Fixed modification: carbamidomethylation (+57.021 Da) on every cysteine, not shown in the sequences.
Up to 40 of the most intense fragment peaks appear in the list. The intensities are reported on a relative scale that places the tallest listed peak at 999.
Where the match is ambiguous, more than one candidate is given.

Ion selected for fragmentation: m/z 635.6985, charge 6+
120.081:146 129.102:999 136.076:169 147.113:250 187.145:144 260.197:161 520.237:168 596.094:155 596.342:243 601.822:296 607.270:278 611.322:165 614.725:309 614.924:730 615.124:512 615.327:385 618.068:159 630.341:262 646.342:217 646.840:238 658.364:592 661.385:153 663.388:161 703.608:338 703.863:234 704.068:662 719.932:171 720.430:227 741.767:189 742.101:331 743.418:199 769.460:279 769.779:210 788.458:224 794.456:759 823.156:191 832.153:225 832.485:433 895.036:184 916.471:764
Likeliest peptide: RSVQRVQTLLGSLVLHHGQLTGIIGTKPVLSGGSGDK [fairly confident]
Formula: C166H286N52O50; Theoretical neutral mass: 3808.1435 Da; Share of listed intensity explained: 57%; Backbone bonds with an ion: 14 of 36; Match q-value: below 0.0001
Labelled peaks:
mz,ion
129.102,y1-18
916.471,y10
794.456,b22(3+)
704.068,b19(3+)
658.364,y14(2+)
832.485,b23(3+) iso1
742.101,b20(3+) iso1
601.822,y13(2+)
769.460,b14(2+)
607.270,y7
147.113,y1
720.430,b13(2+) iso1
832.153,b23(3+)
743.418,y16(2+)
741.767,b20(3+)
719.932,b13(2+)
520.237,y6
663.388,b12(2+)
661.385,b18(3+)

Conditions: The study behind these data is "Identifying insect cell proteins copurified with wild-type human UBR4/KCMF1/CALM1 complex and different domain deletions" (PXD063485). The sample under study is from Trichoplusia ni. Enzyme used for proteolysis: trypsin. For these measurements the instrument was Orbitrap Exploris 480 and fragmentation was done by HCD.